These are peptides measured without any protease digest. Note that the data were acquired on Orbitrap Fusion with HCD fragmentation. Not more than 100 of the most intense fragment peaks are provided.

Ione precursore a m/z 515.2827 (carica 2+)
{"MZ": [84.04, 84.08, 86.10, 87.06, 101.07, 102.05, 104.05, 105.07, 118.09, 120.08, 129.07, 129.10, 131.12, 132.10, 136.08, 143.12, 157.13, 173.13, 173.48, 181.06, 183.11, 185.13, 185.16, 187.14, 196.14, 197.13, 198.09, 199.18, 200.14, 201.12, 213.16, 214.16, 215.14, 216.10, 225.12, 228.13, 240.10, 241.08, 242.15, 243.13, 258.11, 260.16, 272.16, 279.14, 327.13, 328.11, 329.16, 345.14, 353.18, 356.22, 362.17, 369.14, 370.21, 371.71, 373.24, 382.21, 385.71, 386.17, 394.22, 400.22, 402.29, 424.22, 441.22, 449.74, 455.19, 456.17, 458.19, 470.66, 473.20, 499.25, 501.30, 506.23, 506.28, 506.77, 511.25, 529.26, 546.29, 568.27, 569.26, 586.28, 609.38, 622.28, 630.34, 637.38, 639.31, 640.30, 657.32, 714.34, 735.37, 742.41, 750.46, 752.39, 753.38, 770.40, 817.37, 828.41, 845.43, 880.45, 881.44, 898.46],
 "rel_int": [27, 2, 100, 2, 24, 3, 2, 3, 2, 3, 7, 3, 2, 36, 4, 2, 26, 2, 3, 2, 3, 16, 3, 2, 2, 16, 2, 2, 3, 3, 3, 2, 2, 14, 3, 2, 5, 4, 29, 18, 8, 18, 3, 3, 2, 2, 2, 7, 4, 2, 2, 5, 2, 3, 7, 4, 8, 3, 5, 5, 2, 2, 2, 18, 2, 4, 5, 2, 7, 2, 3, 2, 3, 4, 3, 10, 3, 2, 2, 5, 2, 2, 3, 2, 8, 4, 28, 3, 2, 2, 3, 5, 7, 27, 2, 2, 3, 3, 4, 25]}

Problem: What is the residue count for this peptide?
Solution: Residues: 9.

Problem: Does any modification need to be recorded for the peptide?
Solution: Negative.

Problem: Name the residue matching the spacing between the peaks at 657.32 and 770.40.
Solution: Taking the difference yields 113.08, in agreement with leucine or isoleucine (L/I), residue mass 113.08.

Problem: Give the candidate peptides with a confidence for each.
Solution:
1. ALSQEQIQI [confident]

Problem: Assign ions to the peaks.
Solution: 84.04 [Imm-E-H2O]; 86.10 [Imm-L/I]; 101.07 [Imm-Q]; 102.05 [Imm-E]; 132.10 [y1]; 157.13 [a2]; 173.13 [int. LS-CO]; 183.11 [int. LS-H2O]; 185.13 [b2]; 198.09 [int. SQ-H2O]; 201.12 [int. LS]; 216.10 [int. SQ]; 240.10 [int. QE-H2O]; 242.15 [y2-H2O]; 243.13 [y2-NH3]; 258.11 [int. QE]; 260.16 [y2]; 272.16 [b3]; 327.13 [int. SQE-H2O]; 345.14 [int. SQE]; 356.22 [y3-NH3]; 370.21 [int. QIQ]; 373.24 [y3]; 382.21 [b4-H2O]; 386.17 [int. QEQ]; 400.22 [b4]; 473.20 [int. SQEQ]; 499.25 [int. QEQI]; 501.30 [y4]; 506.28 [precursor-H2O²⁺]; 506.77 [precursor-NH3²⁺]; 511.25 [b5-H2O]; 529.26 [b5]; 630.34 [y5]; 639.31 [b6-H2O]; 640.30 [b6-NH3]; 657.32 [b6]; 742.41 [a7]; 752.39 [b7-H2O]; 753.38 [b7-NH3]; 770.40 [b7]; 828.41 [y7-NH3]; 845.43 [y7]; 880.45 [b8-H2O]; 881.44 [b8-NH3]; 898.46 [b8]

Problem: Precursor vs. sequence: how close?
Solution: By calculation the m/z is 515.2824, which means an error of +0.6 ppm.

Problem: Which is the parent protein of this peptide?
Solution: Transcription regulator protein BACH1 (BACH1, O14867), residues 629 to 637.